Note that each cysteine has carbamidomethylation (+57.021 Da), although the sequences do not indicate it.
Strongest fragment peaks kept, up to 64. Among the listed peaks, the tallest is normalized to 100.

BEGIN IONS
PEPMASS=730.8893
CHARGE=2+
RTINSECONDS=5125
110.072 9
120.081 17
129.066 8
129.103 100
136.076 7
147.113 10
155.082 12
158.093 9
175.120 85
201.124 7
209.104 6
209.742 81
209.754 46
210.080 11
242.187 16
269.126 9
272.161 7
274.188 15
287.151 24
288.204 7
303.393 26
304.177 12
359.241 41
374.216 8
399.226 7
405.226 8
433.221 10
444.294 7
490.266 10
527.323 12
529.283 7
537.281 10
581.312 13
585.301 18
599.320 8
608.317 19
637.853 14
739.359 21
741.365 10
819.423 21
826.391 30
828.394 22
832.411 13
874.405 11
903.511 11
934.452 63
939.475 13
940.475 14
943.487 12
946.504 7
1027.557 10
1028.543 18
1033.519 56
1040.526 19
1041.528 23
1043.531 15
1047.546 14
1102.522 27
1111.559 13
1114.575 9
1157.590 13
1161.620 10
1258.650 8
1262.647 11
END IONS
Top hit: ADIKVDSLESEVR
Estimated confidence: 99%
Lower-ranked matches: nothing close
Modifications: none
Elemental formula: C61H105N17O24
Error: +8.4 ppm
Matched intensity: 30%
Bonds covered: 8 of 12
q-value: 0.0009
Protein: Sideroflexin-1-3 (Sfxn1-3, Q9VN13)
Protein positions: 290-302
Species: Drosophila melanogaster
Precursor neutral mass: 1459.764 Da
Fragment assignments:
- 158.093: y1-NH3
- 175.120: y1
- 272.161: a3
- 274.188: y2
- 490.266: y4
- 527.323: b5
- 581.312: y10^2+
- 637.853: y11^2+
- 819.423: y7
- 934.452: y8
- 1033.519: y9
- 1040.526: b10-H2O
- 1041.528: b10-NH3
- 1161.620: y10

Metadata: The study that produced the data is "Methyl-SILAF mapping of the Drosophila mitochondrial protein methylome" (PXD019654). The biological source of the sample is Drosophila melanogaster. Protein cleavage by trypsin. Precursors were fragmented using HCD.